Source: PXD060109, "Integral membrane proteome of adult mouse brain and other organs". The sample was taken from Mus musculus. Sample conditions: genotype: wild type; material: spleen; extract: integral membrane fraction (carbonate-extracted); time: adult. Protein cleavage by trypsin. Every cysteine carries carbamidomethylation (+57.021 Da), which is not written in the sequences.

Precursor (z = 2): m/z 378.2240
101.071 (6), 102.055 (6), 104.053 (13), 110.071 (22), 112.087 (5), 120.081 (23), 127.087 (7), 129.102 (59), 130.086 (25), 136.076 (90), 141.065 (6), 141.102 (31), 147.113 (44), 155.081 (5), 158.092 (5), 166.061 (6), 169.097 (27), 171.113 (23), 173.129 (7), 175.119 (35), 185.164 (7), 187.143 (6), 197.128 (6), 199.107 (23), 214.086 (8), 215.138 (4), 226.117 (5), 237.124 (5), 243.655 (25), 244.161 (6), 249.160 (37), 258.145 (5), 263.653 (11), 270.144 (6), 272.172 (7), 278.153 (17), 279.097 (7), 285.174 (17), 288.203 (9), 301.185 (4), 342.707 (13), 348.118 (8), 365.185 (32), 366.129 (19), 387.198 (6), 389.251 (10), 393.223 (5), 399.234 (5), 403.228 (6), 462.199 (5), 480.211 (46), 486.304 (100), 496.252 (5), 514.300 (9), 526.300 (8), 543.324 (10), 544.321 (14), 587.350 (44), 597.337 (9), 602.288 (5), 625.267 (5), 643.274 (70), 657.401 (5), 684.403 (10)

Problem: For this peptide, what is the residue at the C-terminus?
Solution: R (arginine).

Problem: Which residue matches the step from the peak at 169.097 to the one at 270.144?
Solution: The residue matching the gap of 101.047 is threonine (T), residue mass 101.048.

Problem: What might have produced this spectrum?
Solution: APTPTLR - firm, 99%

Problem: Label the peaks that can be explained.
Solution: 112.087 (immonium R-NH3) | 141.102 (a2) | 158.092 (y1-NH3) | 169.097 (b2) | 175.119 (y1) | 243.655 (y4^2) | 270.144 (b3) | 285.174 (y5-H2O^2) | 288.203 (y2) | 342.707 (y6^2) | 389.251 (y3) | 486.304 (y4) | 587.350 (y5) | 684.403 (y6)